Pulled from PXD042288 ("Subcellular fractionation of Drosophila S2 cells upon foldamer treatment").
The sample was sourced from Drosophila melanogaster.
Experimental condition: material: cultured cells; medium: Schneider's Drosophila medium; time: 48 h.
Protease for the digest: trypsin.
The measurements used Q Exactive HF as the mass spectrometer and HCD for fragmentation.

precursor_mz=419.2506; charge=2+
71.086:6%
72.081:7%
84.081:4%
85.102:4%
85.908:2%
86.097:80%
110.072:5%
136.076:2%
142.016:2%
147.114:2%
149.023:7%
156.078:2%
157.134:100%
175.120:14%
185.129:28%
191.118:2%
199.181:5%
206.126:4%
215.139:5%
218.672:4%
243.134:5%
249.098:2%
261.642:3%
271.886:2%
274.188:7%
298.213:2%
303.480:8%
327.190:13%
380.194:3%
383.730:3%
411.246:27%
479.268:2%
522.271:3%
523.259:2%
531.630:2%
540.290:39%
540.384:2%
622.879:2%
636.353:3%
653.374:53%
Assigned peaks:
| m/z | ion |
|---|---|
| 175.120 | y1 |
| 274.188 | y2 |
| 411.246 | y3 |
| 540.290 | y4 |
| 653.374 | y5 |
| 327.190 | y5(2+) |
| 383.730 | y6(2+) |
| 185.129 | b2 |
| 298.213 | b3 |
| 523.259 | y4-NH3 |
| 261.642 | y4-H2O(2+) |
| 636.353 | y5-NH3 |
| 157.134 | a2 |
| 215.139 | int(IE-CO) |
| 243.134 | int(IE) |
| 380.194 | int(IEH) |
| 72.081 | imm V |
| 86.097 | imm L/I |
| 110.072 | imm H |
Proposed sequence: AIIEHVR (confidence 0.99)
Mods: none
Chemical formula: C37H64N12O10
Calculated mass: 836.4868 Da
Mass error: -0.2 ppm
Intensity explained: 85%
Residues the ladder does not order: none